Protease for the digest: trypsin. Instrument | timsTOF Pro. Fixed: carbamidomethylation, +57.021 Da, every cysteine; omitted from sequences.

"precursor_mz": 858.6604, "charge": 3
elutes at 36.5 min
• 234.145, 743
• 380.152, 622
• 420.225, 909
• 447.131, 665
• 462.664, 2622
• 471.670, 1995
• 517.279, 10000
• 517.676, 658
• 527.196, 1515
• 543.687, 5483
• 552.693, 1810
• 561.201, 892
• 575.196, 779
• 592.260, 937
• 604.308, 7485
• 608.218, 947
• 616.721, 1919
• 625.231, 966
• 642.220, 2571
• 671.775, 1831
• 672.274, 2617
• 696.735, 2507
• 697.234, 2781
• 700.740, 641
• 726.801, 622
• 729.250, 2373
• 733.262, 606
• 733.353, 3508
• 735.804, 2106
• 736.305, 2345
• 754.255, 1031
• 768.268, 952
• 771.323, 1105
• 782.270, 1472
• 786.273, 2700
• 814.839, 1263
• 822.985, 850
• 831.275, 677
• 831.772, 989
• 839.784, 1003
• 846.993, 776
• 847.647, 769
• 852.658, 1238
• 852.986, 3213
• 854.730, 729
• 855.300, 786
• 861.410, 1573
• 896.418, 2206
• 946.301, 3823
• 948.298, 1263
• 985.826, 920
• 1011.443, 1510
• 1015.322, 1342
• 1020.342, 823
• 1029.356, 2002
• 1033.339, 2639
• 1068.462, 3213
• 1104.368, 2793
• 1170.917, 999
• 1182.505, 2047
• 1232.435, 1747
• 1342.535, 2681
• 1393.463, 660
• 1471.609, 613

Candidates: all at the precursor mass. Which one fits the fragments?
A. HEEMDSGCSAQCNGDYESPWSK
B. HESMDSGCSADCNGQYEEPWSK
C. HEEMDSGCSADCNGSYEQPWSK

Option A. For the b and y ions, the match counts are 30 for A, 5 for B and 16 for C.

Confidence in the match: 99%
Interpreted peaks:
234.145 y2
420.225 y3
447.131 int. CNGD
517.279 y4
527.196 b4
543.687 b10-H2O^2
552.693 b10^2
604.308 y5
616.721 b11^2
642.220 b5
671.775 y11^2
672.274 y11^2 13C
696.735 b12^2
697.234 b12^2 13C
726.801 y12-H2O^2
729.250 b6
733.353 y6
735.804 y12^2
736.305 y12^2 13C
768.268 b7-H2O
771.323 y13^2
782.270 b14^2
786.273 b7
814.839 y14^2
831.275 b15-NH3^2
831.772 b15-NH3^2 13C
839.784 b15^2
852.658 p-H2O^3
852.986 p-NH3^3
896.418 y7
946.301 b8
985.826 b17^2
1011.443 y8
1015.322 b9-H2O
1020.342 b18-H2O^2
1029.356 b18^2
1033.339 b9
1068.462 y9
1104.368 b10
1170.917 b20^2
1182.505 y10
1232.435 b11
1342.535 y11